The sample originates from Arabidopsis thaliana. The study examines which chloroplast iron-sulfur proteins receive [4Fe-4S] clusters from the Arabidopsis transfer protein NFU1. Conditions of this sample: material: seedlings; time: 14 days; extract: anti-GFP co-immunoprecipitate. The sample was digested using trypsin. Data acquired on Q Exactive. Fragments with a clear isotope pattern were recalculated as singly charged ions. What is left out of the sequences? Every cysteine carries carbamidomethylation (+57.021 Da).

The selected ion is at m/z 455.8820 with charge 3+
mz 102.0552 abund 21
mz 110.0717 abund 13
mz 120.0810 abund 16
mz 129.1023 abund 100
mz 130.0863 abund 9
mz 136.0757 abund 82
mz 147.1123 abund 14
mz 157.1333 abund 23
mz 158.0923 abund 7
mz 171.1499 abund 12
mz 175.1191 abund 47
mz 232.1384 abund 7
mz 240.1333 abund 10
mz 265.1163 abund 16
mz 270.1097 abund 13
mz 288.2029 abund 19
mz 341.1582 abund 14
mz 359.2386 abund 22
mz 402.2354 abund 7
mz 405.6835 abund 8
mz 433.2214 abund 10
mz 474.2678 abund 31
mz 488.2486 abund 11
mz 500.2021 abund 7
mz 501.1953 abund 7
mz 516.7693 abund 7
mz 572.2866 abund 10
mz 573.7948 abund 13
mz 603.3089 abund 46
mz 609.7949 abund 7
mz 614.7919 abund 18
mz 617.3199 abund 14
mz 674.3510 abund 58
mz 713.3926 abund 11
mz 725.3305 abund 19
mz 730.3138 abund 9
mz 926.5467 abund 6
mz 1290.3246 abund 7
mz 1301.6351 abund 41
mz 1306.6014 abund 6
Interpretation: M(ox)GETEKAEDALR
Est. probability: 0.99
Formula: C54H92N16O23S; Precursor error: -0.0 ppm; Share of listed intensity explained: 37%; Bond coverage: 8 of 11; Order not shown by the fragments: G2-E3, T4-K6
Annotated peaks:
102.0552 imm. E
158.0923 y1-17
175.1191 y1
270.1097 b3-64
288.2029 y2
359.2386 y3
474.2678 y4
500.2021 b5-64
516.7693 y9^2+
572.2866 y10-18^2+
603.3089 y5
609.7949 y11^2+
674.3510 y6